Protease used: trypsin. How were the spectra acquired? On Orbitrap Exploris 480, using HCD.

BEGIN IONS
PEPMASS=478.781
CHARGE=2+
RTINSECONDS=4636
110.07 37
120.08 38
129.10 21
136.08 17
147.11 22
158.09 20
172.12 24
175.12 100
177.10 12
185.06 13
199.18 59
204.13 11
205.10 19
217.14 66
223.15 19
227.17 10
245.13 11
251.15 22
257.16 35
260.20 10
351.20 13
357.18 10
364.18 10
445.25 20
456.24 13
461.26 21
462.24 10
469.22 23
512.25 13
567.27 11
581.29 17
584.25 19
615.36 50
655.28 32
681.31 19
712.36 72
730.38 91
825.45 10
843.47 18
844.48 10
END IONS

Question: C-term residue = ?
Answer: R = arginine.

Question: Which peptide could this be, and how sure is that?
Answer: LLDGLAQAR - confident, 99%

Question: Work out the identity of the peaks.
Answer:
175.12 y1+
730.38 y7+
199.18 a2+
615.36 y6+
445.25 y4+
158.09 y1-NH3+
843.47 y8+
357.18 int DGLA
227.17 b2+
825.45 y8-H2O+
Probable co-eluting peptide: HIMGQNVADYMR, 3+, precursor 478.89. Ions: b2+ 251.15, y3+ 469.22, b5+ 567.27, y4+ 584.25, y5+ 655.28, b6+ 681.31